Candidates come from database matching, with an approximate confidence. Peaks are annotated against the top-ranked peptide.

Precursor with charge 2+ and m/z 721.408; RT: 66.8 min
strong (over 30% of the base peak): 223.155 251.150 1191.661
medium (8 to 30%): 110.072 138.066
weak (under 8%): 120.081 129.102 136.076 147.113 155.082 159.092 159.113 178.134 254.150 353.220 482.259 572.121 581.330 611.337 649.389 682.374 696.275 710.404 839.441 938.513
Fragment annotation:
a2 223.155
b2 251.150
y11 1191.661
Imm-H 110.072
internal PGVVE 482.259
y1-H2O 129.102
y5 611.337
Imm-Y 136.076
internal PG 155.082
internal PGVVEV 581.330
y6 710.404
y8 938.513
internal PGV 254.150
y7 839.441
internal PGVV 353.220
y1 147.113
Likeliest peptide: HIPGVVEVTLSYK
Reliability: 99%
Competing matches: none found
Calculated monoisotopic mass: 1440.7977 Da
Backbone bonds with an ion: 6 of 12

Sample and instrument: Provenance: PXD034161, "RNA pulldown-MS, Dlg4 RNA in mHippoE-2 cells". Taxonomy: Mus musculus. The sample: strain: mHippoE-2; material: hippocampal cell line lysate; extract: RNA pulldown, streptavidin-agarose, biotin elution. The peptides come from proteins digested with trypsin. Spectra from Q Exactive HF.